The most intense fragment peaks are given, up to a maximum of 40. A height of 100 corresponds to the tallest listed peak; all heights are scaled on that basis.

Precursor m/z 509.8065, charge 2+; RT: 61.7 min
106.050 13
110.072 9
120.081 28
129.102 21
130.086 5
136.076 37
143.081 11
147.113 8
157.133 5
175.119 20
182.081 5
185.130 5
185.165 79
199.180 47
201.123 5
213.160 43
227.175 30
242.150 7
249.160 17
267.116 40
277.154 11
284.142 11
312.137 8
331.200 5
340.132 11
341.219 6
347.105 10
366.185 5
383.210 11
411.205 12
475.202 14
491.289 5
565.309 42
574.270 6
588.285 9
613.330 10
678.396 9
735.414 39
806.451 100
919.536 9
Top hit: VLAGIGSFVR [confident]
Modifications: none
Theoretical neutral mass: 1017.5971 Da
Mass error: +1.3 ppm
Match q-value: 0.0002
Protein: DNA damage-binding protein 1 (pic, Q9XYZ5)
Residues: 881-890
Protein's organism: Drosophila melanogaster
Fragment ions: {"175.119": "y1", "565.309": "y5", "678.396": "y6", "735.414": "y7", "806.451": "y8", "919.536": "y9", "213.160": "b2", "341.219": "b4", "185.165": "a2", "157.133": "internal-LA-CO", "185.130": "internal-LA", "242.150": "internal-LAG", "120.081": "imm(F)"}

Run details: Origin (species): Drosophila melanogaster. The protease used was trypsin. Data were collected with HCD fragmentation on Q Exactive.